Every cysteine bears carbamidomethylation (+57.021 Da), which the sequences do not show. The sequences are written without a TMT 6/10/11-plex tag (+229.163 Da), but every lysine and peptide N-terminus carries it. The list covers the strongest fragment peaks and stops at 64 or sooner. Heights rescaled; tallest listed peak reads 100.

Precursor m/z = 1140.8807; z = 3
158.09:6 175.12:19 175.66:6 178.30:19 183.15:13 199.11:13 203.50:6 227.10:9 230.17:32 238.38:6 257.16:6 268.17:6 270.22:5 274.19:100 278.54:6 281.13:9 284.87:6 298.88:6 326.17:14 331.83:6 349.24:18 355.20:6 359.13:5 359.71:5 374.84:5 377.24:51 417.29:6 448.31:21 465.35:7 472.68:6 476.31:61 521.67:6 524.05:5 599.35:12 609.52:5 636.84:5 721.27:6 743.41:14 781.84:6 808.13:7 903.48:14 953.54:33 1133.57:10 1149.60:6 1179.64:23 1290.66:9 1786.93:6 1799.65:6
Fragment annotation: y1 (175.12), y2 (274.19), y5 (599.35), y7 (743.41), y9 (953.54), y11 (1179.64), b1 (377.24), b2 (476.31), b6 (903.48), b8 (1133.57), y1-17 (158.09), y2-17 (257.16), y12-18 (1290.66), a1 (349.24), a2 (448.31), internal EP-28 (199.11), internal EP (227.10), internal PLG (268.17), internal PLD (326.17), internal PLGS (355.20), cleaved tag (230.17)
Peptide: FVPSQDTEAGSDM(+15.99)GPGGSFEPEPLGSPLDVR
Confidence in the match: 0.90
Next best: none found
Mass error: +5.0 ppm
Matched intensity: 72%
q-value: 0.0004
Source protein: Kelch repeat and BTB domain-containing protein 11 (Kbtbd11, Q8BNW9)

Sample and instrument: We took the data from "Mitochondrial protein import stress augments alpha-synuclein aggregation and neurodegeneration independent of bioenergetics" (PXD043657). The biological material was derived from Mus musculus. Proteolytic enzyme: trypsin. Mass spectrometer: Orbitrap Fusion Lumos.